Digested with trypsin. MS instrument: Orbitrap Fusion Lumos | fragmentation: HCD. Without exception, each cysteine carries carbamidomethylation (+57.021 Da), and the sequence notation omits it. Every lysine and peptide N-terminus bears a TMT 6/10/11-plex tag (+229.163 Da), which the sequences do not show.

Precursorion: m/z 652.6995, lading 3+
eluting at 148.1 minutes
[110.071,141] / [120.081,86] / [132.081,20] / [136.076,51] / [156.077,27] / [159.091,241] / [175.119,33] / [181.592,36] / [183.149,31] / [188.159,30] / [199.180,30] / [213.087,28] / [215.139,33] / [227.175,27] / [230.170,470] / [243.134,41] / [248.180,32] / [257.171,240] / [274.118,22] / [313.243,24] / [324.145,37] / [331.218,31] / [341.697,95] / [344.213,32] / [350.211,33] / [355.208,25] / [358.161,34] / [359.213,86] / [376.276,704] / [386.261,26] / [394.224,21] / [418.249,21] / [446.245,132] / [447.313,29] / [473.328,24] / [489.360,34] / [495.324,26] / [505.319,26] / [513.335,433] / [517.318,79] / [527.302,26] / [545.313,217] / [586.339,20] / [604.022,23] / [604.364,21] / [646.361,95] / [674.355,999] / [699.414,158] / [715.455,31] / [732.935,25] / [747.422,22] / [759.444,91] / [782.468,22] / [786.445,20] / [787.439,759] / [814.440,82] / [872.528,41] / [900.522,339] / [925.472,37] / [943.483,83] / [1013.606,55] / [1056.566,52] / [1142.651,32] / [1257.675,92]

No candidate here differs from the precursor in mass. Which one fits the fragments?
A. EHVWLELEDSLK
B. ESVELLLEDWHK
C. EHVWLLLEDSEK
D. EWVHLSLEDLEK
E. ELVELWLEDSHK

B.

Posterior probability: 0.99
Peak labels:
| m/z | ion |
|---|---|
| 110.07 | imm(H) |
| 159.09 | imm(W) |
| 199.18 | internal LL-CO |
| 215.14 | internal EL-CO |
| 227.18 | internal LL |
| 230.17 | tag ion |
| 243.13 | internal EL |
| 257.17 | y2²⁺ |
| 324.15 | internal WH |
| 331.22 | a1 |
| 341.70 | y3-NH3²⁺ |
| 350.21 | y3²⁺ |
| 358.16 | internal LED |
| 359.21 | b1 |
| 376.28 | y1 |
| 418.25 | a2 |
| 446.25 | b2 |
| 495.32 | y2-H2O |
| 513.34 | y2 |
| 517.32 | a3 |
| 527.30 | b3-H2O |
| 545.31 | b3 |
| 646.36 | a4 |
| 674.36 | b4 |
| 699.41 | y3 |
| 759.44 | a5 |
| 787.44 | b5 |
| 814.44 | y4 |
| 872.53 | a6 |
| 900.52 | b6 |
| 925.47 | y5-H2O |
| 943.48 | y5 |
| 1013.61 | b7 |
| 1056.57 | y6 |
| 1142.65 | b8 |
| 1257.68 | b9 |